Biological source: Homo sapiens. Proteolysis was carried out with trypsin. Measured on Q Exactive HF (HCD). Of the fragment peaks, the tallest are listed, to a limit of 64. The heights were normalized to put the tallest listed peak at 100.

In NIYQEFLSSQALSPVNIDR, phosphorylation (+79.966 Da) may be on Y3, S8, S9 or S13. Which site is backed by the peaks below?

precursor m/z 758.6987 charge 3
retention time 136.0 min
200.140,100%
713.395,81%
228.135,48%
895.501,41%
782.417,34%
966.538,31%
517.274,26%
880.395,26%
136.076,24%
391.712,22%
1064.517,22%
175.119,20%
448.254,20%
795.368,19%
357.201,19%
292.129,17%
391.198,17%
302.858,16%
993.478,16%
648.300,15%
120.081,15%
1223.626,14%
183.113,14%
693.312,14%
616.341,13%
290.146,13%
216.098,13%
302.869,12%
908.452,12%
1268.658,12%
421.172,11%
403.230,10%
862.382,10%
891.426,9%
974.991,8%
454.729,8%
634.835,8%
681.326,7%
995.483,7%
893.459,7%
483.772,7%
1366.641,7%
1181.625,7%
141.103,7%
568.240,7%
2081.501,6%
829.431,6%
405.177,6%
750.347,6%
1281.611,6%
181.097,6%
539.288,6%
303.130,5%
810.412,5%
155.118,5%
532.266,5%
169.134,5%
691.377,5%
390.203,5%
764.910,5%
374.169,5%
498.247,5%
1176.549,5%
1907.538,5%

The position is S13, as in NIYQEFLSSQALS(ph)PVNIDR. Ion evidence (y(7) at 880.395, y(8) at 993.478 and b(11) at 1281.611) fits S13, not S9. On the basis of y(7) at 880.395, y(8) at 993.478 and b(8) at 995.483, the site that fits is S13, not S8. Evidence: b(6) at 795.368, y(7) at 880.395 and y(9) at 1064.517. Fits S13. Does not fit Y3.

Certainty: 99%
Fragment matches: F immonium = 120.081 | Y immonium = 136.076 | y(1) = 175.119 | a(2) = 200.140 | internal-SQ = 216.098 | b(2) = 228.135 | y(2) = 290.146 | internal-YQ = 292.129 | internal-SSQ = 303.130 | y(6)++ = 357.201 | b(3)-NH3 = 374.169 | internal-EFL = 390.203 | b(3) = 391.198 | y(7)-H3PO4++ = 391.712 | y(3) = 403.230 | internal-QEF = 405.177 | internal-YQE = 421.172 | y(8)-H3PO4++ = 448.254 | y(9)-H3PO4++ = 483.772 | y(4) = 517.274 | internal-YQEF = 568.240 | y(5) = 616.341 | y(12)-H3PO4++ = 634.835 | b(5) = 648.300 | y(13)-H3PO4++ = 691.377 | y(6) = 713.395 | y(14)-H3PO4++ = 764.910 | y(7)-H3PO4 = 782.417 | b(6) = 795.368 | y(15)-H3PO4++ = 829.431 | y(7)-H2O = 862.382 | y(7) = 880.395 | b(7)-NH3 = 891.426 | y(16)-H3PO4++ = 893.459 | y(8)-H3PO4 = 895.501 | b(7) = 908.452 | y(9)-H3PO4 = 966.538 | y(17)-H3PO4++ = 974.991 | y(8) = 993.478 | b(8) = 995.483 | y(9) = 1064.517 | y(11)-H3PO4 = 1181.625 | y(12)-H3PO4 = 1268.658 | b(11) = 1281.611 | y(12) = 1366.641